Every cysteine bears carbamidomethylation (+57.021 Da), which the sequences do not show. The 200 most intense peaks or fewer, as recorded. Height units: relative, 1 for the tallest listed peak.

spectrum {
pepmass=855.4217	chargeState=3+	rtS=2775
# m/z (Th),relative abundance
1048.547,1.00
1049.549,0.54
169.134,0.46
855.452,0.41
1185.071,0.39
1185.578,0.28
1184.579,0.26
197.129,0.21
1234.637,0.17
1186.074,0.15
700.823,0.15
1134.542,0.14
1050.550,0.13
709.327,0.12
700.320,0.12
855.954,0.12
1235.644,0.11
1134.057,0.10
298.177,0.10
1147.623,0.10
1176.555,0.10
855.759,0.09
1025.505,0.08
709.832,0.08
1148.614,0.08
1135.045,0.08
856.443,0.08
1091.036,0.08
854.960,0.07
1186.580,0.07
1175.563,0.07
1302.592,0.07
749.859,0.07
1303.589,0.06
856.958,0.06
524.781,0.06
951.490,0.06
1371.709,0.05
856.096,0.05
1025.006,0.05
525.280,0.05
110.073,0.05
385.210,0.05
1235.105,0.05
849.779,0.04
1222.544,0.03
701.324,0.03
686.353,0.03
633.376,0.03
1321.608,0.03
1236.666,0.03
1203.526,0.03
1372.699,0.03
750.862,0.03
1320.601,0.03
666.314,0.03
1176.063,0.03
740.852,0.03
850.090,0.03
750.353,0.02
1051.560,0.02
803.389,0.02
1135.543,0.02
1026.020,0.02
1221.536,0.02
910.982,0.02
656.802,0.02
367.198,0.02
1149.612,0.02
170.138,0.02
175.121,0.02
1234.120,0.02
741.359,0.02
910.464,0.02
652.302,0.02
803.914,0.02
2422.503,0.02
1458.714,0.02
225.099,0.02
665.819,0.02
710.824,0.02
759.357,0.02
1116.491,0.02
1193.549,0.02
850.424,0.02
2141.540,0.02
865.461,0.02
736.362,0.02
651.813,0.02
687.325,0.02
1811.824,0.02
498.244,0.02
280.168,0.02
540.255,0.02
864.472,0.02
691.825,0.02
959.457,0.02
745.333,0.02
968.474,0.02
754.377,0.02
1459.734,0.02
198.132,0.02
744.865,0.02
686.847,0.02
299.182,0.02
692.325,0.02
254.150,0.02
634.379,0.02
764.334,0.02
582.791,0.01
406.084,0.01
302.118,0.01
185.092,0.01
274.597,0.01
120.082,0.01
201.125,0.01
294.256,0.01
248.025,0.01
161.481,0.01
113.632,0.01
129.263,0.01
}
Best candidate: PVTSMNDTLFSHSVPSSGSPFITR
Estimated probability: 99%
Calculated mass: 2563.2377 Da | Explained intensity: 68% | Neutral mass: 2563.243 Da | Residues whose order the peaks leave open: N6-D7, T8-L9, S17-S19, P20-T23
Explained peaks: 175.121 y1 +R, 633.376 y5, 864.472 y8 +SGS, 951.490 y9 +S, 1048.547 y10 +P, 524.781 y10²⁺, 1147.623 y11 +V, 1234.637 y12 +S, 1371.709 y13 +H, 686.353 y13²⁺, 1458.714 y14 +S, 803.389 y15²⁺ +F, 910.464 y17²⁺ +TL, 1025.006 y19²⁺ +ND, 1134.057 y21²⁺ +SM, 1184.579 y22²⁺ +T, 1234.120 y23²⁺ +V, 197.129 b2 +PV, 298.177 b3 +T, 385.210 b4 +S, 745.333 b7 +MND, 959.457 b9 +TL, 1193.549 b11 +FS, 665.819 b12²⁺ +H, 709.327 b13²⁺ +S, 280.168 b3-H2O, 367.198 b4-H2O, 498.244 b5-H2O, 1175.563 b11-H2O, 656.802 b12-H2O²⁺, 700.320 b13-H2O²⁺, 700.823 b13-NH3²⁺, 749.859 b14-H2O²⁺, 169.134 a2, 185.092 int(PS), 201.125 int(VT), 225.099 int(SH), 110.073 imm. H, 120.082 imm. F, 170.138 a2 M+1, 198.132 b2 M+1, 299.182 b3 M+1, 525.280 y10²⁺ M+1, 634.379 y5 M+1, 701.324 b13-NH3²⁺ M+1, 709.832 b13²⁺ M+1, 1025.505 y19²⁺ M+1, 1049.549 y10 M+1, 1050.550 y10 M+2, 1051.560 y10 M+3, 1185.071 y22²⁺ M+1, 1185.578 y22²⁺ M+2, 1186.074 y22²⁺ M+3, 1235.644 y12 M+1

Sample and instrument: Material from Homo sapiens was analysed. Digestion: trypsin. Fragmentation was carried out by HCD.